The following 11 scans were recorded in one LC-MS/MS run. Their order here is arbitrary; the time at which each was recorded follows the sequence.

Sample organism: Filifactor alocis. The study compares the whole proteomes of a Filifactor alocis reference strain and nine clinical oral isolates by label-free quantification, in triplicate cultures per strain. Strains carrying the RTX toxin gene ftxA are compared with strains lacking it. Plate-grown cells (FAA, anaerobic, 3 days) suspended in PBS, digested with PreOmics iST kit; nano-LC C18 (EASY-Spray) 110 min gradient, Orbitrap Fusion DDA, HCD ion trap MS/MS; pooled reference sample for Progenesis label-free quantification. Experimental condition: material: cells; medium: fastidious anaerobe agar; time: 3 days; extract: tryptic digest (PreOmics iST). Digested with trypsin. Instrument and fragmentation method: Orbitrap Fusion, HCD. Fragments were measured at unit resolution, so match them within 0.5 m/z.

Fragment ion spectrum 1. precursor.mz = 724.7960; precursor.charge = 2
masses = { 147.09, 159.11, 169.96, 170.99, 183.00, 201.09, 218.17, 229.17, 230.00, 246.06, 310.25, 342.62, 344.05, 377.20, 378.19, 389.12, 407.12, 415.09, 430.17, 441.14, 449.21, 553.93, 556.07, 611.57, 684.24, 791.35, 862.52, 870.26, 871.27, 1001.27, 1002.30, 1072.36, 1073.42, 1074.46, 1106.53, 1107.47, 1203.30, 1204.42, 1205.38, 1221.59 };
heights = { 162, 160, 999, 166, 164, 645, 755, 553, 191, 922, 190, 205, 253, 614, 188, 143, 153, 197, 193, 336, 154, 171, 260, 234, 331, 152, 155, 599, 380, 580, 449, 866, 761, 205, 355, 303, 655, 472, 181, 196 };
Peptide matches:
* NMMAMWQDMYK: 0.99
Identified fragments: 147.09 = y1 | 310.25 = y2 | 441.14 = y3 | 556.07 = y4 | 684.24 = y5 | 342.62 = y5++ | 870.26 = y6 | 1001.27 = y7 | 1072.36 = y8 | 1203.30 = y9 | 246.06 = b2 | 377.20 = b3 | 430.17 = b4-H2O | 218.17 = a2 | 159.11 = W immonium | 378.19 = b3 13C | 871.27 = y6 13C | 1002.30 = y7 13C | 1204.42 = y9 13C
Retention time: 83.3 min

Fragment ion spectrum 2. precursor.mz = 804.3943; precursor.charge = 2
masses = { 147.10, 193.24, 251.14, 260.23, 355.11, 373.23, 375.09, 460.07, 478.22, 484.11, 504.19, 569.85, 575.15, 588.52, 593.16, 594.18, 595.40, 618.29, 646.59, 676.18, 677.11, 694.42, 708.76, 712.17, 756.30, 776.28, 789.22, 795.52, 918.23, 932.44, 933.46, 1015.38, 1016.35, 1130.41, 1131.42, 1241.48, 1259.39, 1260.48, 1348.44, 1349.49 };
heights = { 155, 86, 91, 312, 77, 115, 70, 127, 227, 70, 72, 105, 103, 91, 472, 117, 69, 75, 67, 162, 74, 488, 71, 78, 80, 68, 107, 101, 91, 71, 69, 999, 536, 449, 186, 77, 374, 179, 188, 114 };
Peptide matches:
* GYKEDPELTAEDLK: 0.99
Identified fragments: 147.10 = y1 | 260.23 = y2 | 375.09 = y3 | 504.19 = y4 | 676.18 = y6 | 789.22 = y7 | 918.23 = y8 | 1015.38 = y9 | 1130.41 = y10 | 1259.39 = y11 | 694.42 = y12++ | 776.28 = y13++ | 478.22 = b4 | 593.16 = b5 | 932.44 = b8 | 1348.44 = b12 | 1241.48 = y11-H2O | 460.07 = b4-H2O | 575.15 = y5 or b5-H2O | 795.52 = prec-H2O++ | 594.18 = b5 13C | 677.11 = y6 13C | 1016.35 = y9 13C | 1131.42 = y10 13C | 1260.48 = y11 13C | 1349.49 = b12 13C
Retention time: 48.2 min

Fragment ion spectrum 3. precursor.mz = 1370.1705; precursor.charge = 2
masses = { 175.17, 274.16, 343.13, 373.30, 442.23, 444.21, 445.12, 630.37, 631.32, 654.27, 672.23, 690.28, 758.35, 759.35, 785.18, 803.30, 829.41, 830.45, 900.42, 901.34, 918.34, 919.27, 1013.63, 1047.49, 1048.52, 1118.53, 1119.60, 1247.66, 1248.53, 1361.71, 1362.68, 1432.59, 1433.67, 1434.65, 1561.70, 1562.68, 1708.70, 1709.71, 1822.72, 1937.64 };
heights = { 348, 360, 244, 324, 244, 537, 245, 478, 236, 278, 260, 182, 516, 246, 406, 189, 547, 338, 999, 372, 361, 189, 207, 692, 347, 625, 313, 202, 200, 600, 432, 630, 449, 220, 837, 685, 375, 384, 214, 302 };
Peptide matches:
* AGMTVDDIDLFEANEAFAAQSVAVVR: 0.99
Identified fragments: 175.17 = y1 | 274.16 = y2 | 373.30 = y3 | 444.21 = y4 | 630.37 = y6 | 758.35 = y7 | 829.41 = y8 | 900.42 = y9 | 1047.49 = y10 | 1118.53 = y11 | 1247.66 = y12 | 1432.59 = y14 | 1561.70 = y15 | 1708.70 = y16 | 690.28 = b7 | 803.30 = b8 | 918.34 = b9 | 343.13 = b4-H2O | 442.23 = b5-H2O | 672.23 = b7-H2O | 785.18 = b8-H2O | 1822.72 = b17-NH3 | 631.32 = y6 13C | 759.35 = y7 13C | 830.45 = y8 13C | 901.34 = y9 13C | 919.27 = b9 13C | 1048.52 = y10 13C | 1119.60 = y11 13C | 1248.53 = y12 13C | 1433.67 = y14 13C | 1562.68 = y15 13C | 1709.71 = y16 13C
Retention time: 105.5 min

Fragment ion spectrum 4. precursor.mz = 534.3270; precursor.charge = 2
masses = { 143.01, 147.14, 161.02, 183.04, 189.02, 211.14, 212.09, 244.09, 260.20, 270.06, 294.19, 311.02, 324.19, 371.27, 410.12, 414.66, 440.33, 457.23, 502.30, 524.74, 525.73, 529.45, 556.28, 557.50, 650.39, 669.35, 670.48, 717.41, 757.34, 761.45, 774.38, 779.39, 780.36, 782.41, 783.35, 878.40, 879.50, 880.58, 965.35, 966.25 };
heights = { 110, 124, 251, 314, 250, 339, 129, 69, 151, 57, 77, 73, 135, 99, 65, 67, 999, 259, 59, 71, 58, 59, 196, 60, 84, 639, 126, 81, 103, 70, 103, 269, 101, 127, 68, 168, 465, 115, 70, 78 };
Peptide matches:
* STPIIVGPGVK: 0.99
Identified fragments: 147.14 = y1 | 457.23 = y5 | 556.28 = y6 | 669.35 = y7 | 782.41 = y8 | 879.50 = y9 | 440.33 = y9++ | 189.02 = b2 | 650.39 = b7-H2O | 161.02 = a2 | 371.27 = a4 | 670.48 = y7 13C | 783.35 = y8 13C | 880.58 = y9 13C
Retention time: 52.9 min

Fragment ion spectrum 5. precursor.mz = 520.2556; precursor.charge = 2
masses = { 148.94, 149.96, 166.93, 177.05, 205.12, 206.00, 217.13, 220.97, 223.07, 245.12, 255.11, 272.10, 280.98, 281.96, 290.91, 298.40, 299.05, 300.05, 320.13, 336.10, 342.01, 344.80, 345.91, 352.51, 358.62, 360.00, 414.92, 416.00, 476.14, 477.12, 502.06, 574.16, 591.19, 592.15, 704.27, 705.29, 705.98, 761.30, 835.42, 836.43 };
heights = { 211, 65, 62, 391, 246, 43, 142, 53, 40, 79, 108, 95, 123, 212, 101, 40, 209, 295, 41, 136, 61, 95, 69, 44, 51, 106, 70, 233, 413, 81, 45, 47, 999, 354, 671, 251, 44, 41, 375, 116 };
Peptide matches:
* GFMLDGFPR: 0.99
Identified fragments: 272.10 = y2 | 476.14 = y4 | 591.19 = y5 | 704.27 = y6 | 835.42 = y7 | 205.12 = b2 | 336.10 = b3 | 255.11 = y2-NH3 | 574.16 = y5-NH3 | 177.05 = a2 | 477.12 = y4 13C | 592.15 = y5 13C | 705.29 = y6 13C | 836.43 = y7 13C
Retention time: 77.7 min

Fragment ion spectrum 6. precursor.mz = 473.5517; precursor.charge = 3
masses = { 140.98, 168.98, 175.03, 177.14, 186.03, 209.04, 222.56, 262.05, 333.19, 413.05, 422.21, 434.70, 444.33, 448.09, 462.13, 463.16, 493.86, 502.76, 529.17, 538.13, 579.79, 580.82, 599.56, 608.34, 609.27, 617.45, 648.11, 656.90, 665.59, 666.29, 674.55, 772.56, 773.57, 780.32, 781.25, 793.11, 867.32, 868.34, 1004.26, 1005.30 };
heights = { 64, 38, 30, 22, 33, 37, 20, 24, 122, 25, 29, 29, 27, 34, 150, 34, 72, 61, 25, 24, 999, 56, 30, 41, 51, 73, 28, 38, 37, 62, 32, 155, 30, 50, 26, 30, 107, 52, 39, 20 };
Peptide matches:
* ANGTAHSNGFEASR: 0.99
Identified fragments: 175.03 = y1 | 262.05 = y2 | 333.19 = y3 | 462.13 = y4 | 609.27 = y5 | 666.29 = y6 | 780.32 = y7 | 867.32 = y8 | 502.76 = y9++ | 538.13 = y10++ | 617.45 = y12++ | 186.03 = b2 | 168.98 = b2-NH3 | 463.16 = y4 13C | 781.25 = y7 13C | 868.34 = y8 13C
Retention time: 16.3 min

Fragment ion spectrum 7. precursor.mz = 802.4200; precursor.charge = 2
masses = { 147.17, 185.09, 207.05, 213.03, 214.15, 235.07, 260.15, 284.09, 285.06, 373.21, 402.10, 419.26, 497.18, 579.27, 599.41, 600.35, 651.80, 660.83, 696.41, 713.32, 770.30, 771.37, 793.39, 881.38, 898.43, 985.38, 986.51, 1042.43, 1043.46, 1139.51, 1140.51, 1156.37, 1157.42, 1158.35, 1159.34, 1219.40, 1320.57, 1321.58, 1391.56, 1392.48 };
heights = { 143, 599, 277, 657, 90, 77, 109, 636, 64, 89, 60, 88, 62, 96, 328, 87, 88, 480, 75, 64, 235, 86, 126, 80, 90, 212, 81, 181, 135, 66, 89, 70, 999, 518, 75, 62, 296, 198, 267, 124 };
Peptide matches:
* VLAYDGSQGNPELIK: 0.99
Identified fragments: 147.17 = y1 | 260.15 = y2 | 373.21 = y3 | 599.41 = y5 | 713.32 = y6 | 770.30 = y7 | 898.43 = y8 | 985.38 = y9 | 1042.43 = y10 | 1157.42 = y11 | 579.27 = y11++ | 1320.57 = y12 | 660.83 = y12++ | 1391.56 = y13 | 213.03 = b2 | 284.09 = b3 | 881.38 = y8-NH3 | 1139.51 = y11-H2O | 1140.51 = y11-NH3 | 651.80 = y12-H2O++ | 185.09 = a2 | 419.26 = a4 | 793.39 = prec-H2O++ | 600.35 = y5 13C | 771.37 = y7 13C | 986.51 = y9 13C | 1043.46 = y10 13C | 1158.35 = y11 13C | 1321.58 = y12 13C | 1392.48 = y13 13C
Retention time: 62.7 min

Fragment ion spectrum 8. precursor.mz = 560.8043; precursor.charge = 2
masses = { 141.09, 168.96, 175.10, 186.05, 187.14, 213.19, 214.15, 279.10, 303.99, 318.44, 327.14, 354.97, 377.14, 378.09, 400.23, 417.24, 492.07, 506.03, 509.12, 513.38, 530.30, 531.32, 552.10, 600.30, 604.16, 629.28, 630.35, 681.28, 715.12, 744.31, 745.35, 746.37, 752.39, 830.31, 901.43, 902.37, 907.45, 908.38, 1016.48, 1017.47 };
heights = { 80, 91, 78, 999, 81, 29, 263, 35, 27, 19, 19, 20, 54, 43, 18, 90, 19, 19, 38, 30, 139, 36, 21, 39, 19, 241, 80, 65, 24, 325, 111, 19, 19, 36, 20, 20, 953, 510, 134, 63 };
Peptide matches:
* NVYDVLLER: 0.99
Identified fragments: 175.10 = y1 | 303.99 = y2 | 417.24 = y3 | 530.30 = y4 | 629.28 = y5 | 744.31 = y6 | 907.45 = y7 | 214.15 = b2 | 377.14 = b3 | 400.23 = y3-NH3 | 513.38 = y4-NH3 | 186.05 = a2 | 531.32 = y4 13C | 630.35 = y5 13C | 745.35 = y6 13C | 908.38 = y7 13C
Retention time: 74.2 min

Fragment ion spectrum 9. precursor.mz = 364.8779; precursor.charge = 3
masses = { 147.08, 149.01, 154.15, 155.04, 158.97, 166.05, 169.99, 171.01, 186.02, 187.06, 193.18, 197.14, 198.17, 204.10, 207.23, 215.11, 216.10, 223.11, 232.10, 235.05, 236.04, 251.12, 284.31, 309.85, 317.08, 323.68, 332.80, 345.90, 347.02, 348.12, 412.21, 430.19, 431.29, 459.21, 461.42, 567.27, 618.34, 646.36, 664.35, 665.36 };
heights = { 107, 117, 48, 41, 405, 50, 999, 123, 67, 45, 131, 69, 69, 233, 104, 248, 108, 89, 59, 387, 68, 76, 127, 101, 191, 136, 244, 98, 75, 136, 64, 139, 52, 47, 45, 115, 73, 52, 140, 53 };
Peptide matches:
* WELPHILGK: 0.99
Identified fragments: 147.08 = y1 | 204.10 = y2 | 317.08 = y3 | 430.19 = y4 | 567.27 = y5 | 284.31 = y5++ | 664.35 = y6 | 332.80 = y6++ | 186.02 = y2-H2O | 158.97 = W immonium | 431.29 = y4 13C | 665.36 = y6 13C
Retention time: 72.4 min

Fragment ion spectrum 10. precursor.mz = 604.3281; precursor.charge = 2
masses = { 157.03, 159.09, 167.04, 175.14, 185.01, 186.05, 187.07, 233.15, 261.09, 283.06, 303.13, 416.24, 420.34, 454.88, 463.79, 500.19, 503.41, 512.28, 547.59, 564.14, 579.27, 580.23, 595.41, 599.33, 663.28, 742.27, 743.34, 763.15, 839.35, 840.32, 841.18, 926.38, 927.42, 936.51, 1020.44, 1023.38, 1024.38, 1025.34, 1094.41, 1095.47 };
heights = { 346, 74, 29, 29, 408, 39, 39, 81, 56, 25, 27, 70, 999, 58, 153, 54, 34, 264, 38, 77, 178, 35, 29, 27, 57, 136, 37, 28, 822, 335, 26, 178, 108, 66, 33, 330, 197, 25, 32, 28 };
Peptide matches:
* IAPSPYYIQR: 0.99
Identified fragments: 175.14 = y1 | 303.13 = y2 | 416.24 = y3 | 579.27 = y4 | 742.27 = y5 | 839.35 = y6 | 420.34 = y6++ | 926.38 = y7 | 463.79 = y7++ | 1023.38 = y8 | 512.28 = y8++ | 1094.41 = y9 | 185.01 = b2 | 167.04 = b2-H2O | 157.03 = a2 or y1-H2O | 595.41 = prec-H2O++ | 580.23 = y4 13C | 743.34 = y5 13C | 840.32 = y6 13C | 927.42 = y7 13C | 1024.38 = y8 13C
Retention time: 52.3 min

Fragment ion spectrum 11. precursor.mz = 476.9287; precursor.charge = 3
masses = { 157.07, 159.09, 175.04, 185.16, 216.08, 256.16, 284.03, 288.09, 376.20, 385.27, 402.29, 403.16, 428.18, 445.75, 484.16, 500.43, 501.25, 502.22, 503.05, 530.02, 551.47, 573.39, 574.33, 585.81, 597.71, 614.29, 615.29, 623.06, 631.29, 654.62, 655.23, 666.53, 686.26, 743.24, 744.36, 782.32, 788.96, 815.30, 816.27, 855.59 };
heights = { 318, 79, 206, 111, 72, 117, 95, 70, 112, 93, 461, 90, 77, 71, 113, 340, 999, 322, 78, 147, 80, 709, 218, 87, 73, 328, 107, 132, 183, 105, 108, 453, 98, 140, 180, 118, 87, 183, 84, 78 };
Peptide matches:
* AIKDEEEIVNLR: 0.99
Identified fragments: 175.04 = y1 | 288.09 = y2 | 402.29 = y3 | 501.25 = y4 | 614.29 = y5 | 743.24 = y6 | 623.06 = y10++ | 185.16 = b2 | 428.18 = b4 | 686.26 = b6 | 815.30 = b7 | 484.16 = y4-NH3 | 157.07 = a2 or y1-H2O | 403.16 = y3 13C | 502.22 = y4 13C | 615.29 = y5 13C | 816.27 = b7 13C
Retention time: 51.9 min